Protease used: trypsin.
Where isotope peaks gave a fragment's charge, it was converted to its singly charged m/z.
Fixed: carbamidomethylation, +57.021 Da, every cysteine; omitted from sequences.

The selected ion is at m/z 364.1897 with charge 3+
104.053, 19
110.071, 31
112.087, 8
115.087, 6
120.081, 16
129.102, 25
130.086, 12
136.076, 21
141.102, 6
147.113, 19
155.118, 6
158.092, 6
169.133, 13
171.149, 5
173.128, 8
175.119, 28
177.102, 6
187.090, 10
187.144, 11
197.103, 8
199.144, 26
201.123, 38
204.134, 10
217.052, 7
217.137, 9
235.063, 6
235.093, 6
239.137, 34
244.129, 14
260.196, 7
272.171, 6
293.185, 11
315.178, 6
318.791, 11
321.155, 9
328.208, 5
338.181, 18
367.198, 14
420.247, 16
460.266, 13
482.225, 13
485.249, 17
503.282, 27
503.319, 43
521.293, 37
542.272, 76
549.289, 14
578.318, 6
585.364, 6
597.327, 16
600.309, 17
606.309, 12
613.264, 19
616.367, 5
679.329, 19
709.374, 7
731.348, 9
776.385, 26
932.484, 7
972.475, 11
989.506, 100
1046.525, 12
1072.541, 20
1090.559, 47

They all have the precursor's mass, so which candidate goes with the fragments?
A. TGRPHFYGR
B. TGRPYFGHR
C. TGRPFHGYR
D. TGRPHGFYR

D
Matched b and y ions by option: 9 for A, 7 for B, 8 for C and 12 for D.

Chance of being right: 0.99
Peak assignments:
y8: 989.506
y4: 542.272
p: 1090.559
a5: 521.293
H immonium: 110.071
y1: 175.119
y6: 776.385
Y immonium: 136.076
y5: 679.329
y2: 338.181
y3: 485.249
F immonium: 120.081
b5: 549.289
b6: 606.309
y8-NH3: 972.475
y2-NH3: 321.155
R-NH3 immonium: 112.087
y7: 932.484
b3^2: 158.092
a6: 578.318
b3: 315.178